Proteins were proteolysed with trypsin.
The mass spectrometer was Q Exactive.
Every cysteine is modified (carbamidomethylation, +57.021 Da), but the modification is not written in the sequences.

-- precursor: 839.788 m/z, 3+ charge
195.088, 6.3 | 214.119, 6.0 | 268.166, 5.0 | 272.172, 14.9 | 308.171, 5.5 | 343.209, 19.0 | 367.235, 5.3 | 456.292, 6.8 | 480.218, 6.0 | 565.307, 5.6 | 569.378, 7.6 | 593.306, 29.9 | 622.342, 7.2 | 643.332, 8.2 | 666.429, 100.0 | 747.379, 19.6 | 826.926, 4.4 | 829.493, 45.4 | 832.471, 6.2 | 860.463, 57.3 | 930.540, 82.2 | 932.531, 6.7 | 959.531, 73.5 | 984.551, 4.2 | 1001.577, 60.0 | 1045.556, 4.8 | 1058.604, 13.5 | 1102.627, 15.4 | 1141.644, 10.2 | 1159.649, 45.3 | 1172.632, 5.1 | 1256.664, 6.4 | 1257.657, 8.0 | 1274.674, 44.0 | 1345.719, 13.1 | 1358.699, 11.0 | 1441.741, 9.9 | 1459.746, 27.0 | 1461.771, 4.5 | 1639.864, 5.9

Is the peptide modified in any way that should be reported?
No.

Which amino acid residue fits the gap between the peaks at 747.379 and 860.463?
The gap amounts to 113.084; the matching residue is leucine or isoleucine (L/I) at residue mass 113.084.

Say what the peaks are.
195.09 b2, 214.12 VN internal, 268.17 LPG internal, 272.17 y2, 308.17 b3, 343.21 y3, 367.24 PGLV internal, 456.29 y4, 480.22 b5, 565.31 a6, 569.38 y5, 593.31 b6, 622.34 b13^2, 666.43 y6, 747.38 b8, 829.49 y7, 832.47 a9, 860.46 b9, 930.54 y8, 959.53 b10, 984.55 y9-17, 1001.58 y9, 1058.60 b11, 1102.63 y10, 1141.64 y11-18, 1159.65 y11, 1172.63 b12, 1256.66 y12-18, 1257.66 y12-17, 1274.67 y12, 1345.72 y13, 1358.70 b14, 1441.74 y14-18, 1459.75 y14

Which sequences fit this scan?
1) GHLGDLPGLVVNADGTATYPLLAPR [0.99]

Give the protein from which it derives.
Superoxide dismutase [Cu-Zn] 1 (sodC1, P0CW86, Salmonella typhimurium), residues 111 to 135; number of other genes with the same peptide: 1.

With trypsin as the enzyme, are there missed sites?
No, none.

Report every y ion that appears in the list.
y2, y3, y4, y5, y6, y7, y8, y9, y10, y11, y12, y13 and y14.